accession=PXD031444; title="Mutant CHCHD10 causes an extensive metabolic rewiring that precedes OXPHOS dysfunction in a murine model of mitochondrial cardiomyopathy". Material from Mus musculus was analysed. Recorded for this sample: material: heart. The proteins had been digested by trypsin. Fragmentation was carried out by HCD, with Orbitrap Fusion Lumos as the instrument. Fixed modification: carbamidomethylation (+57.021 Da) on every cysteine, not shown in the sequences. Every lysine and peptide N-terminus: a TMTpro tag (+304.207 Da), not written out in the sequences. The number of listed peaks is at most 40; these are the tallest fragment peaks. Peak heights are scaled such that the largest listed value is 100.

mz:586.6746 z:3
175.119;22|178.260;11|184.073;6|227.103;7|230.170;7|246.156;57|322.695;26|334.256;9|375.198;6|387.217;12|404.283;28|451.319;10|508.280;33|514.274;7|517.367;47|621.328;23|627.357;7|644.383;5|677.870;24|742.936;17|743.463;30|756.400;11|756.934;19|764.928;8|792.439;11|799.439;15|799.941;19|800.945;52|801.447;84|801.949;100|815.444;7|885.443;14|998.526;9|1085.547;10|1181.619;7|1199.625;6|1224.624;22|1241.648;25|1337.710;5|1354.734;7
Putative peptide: VLPELEEIREAR
Est. probability: 99%
Next best: none
Mods: only the fixed ones | Chemical formula: C71[13C]7H133N19[15N]2O24 | Calculated monoisotopic mass: 1757.0008 Da | Mass error: +0.7 ppm | Matched intensity: 54% | Bond coverage: 8 of 11 | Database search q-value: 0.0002 | Source protein: Spectrin alpha chain, erythrocytic 1 (Spta1, P08032) | Protein positions: 105-116 | Species: Mus musculus | Stretches of unproven order: P3-E4, L5-E6, I8-R9
Peak identities:
175.119,y1
246.156,y2
375.198,y3
644.383,y5
322.695,y5²⁺
387.217,y6²⁺
508.280,y8²⁺
1241.648,y10
621.328,y10²⁺
1354.734,y11
677.870,y11²⁺
404.283,b1
517.367,b2
743.463,b4
756.934,b10²⁺
514.274,y4-NH3
627.357,y5-NH3
756.400,y6-NH3
885.443,y7-NH3
998.526,y8-NH3
1224.624,y10-NH3
1337.710,y11-NH3
227.103,int(PE)